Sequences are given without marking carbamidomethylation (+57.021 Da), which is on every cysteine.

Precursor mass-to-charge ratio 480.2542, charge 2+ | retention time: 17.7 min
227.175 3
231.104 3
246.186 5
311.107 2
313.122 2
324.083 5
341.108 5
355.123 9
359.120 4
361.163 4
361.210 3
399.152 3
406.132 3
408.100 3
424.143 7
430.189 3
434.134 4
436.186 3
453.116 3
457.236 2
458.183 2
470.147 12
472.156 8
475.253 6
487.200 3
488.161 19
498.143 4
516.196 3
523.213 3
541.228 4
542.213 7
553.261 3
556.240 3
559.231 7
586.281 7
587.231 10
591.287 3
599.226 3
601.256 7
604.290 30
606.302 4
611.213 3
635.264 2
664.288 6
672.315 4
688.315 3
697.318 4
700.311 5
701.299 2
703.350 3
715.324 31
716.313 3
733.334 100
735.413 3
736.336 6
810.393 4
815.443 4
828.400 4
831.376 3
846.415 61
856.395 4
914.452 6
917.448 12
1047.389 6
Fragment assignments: 733.334 y6 | 846.415 y7 | 715.324 y6-H2O | 604.290 y5 | 488.161 int(EEND) | 586.281 y5-H2O | 475.253 y4 | 246.186 y2 | 341.108 int(END-H2O) | 828.400 y7-H2O | 359.120 int(END) | 716.313 y6-NH3 | 361.210 y3 | 227.175 b2 | 457.236 y4-H2O
Possible identities:
#1 LIEENDVK, probability 0.99
PTMs: none
Formula: C41H70N10O16
Calculated monoisotopic mass: 958.4971 Da
Error: -3.4 ppm
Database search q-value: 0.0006
Measured neutral mass: 958.494 Da
Stretches of unproven order: V7-K8

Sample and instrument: Proteolysis: trypsin. The peptides were measured on timsTOF Pro.